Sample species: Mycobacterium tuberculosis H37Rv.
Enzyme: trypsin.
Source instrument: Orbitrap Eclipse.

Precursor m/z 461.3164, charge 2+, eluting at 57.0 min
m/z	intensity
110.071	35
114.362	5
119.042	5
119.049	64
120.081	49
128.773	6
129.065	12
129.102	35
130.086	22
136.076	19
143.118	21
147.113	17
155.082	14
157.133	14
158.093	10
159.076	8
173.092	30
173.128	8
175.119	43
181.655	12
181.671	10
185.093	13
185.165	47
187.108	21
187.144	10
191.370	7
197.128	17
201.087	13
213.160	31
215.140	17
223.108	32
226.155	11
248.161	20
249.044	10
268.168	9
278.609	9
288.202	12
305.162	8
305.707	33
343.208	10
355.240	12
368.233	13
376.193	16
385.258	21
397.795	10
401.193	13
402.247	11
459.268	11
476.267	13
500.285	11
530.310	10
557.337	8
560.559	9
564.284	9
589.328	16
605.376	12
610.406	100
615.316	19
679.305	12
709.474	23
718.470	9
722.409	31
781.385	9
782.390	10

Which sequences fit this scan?
IVVPKPLR
Reliability: 98%

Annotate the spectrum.
y5 = 610.406, a2 = 185.165, y1 = 175.119, y5^2 = 305.707, b2 = 213.160, y6 = 709.474, y3 = 385.258, y3-NH3 = 368.233, y6^2 = 355.240, y2 = 288.202, y1-NH3 = 158.093

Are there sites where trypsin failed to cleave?
None were missed.

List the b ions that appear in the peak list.
b2.